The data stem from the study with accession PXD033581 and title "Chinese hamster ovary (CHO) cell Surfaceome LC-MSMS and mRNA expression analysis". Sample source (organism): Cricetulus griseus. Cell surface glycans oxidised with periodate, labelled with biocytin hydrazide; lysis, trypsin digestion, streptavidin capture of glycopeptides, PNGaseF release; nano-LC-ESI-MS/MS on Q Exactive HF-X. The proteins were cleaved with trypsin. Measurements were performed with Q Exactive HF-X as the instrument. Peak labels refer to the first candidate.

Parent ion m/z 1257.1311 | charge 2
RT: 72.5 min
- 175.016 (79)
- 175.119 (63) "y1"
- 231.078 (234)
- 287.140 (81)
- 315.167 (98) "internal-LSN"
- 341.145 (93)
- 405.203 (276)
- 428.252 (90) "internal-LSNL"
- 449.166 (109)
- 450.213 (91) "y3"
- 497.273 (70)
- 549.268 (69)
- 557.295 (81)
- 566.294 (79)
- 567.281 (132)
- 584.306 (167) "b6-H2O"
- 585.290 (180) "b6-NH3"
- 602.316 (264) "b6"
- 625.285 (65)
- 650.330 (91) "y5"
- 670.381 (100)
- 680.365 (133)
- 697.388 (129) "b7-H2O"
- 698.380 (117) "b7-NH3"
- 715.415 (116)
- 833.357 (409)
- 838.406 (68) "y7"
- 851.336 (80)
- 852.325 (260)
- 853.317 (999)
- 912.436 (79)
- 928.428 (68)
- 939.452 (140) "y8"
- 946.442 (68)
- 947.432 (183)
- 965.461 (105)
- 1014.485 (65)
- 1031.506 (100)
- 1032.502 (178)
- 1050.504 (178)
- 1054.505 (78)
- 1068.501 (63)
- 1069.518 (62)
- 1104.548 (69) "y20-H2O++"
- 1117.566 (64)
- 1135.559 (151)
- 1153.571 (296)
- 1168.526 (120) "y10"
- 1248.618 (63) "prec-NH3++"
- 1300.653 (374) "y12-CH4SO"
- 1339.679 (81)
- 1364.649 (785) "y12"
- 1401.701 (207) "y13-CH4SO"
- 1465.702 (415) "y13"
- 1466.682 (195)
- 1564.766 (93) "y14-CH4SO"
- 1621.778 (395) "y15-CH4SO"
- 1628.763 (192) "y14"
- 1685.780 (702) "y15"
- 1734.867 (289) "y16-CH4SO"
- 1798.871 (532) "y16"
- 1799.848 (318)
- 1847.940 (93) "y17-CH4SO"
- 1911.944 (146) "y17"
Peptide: SSLSNLILGYTPVNN[+0.9840]TTSSIM[+15.9949]QR
Match confidence: medium
Could also be: SSLSNLILGYTPVN[+0.9840]NTTSSIM[+15.9949]QR, very low
Positional isomers that this scan does not fully resolve.
Source protein: Cholesterol transporter ABCA5 (Abca5, A0A9J7GGK0)
Location: 72-94
Observed mass: 2512.248 Da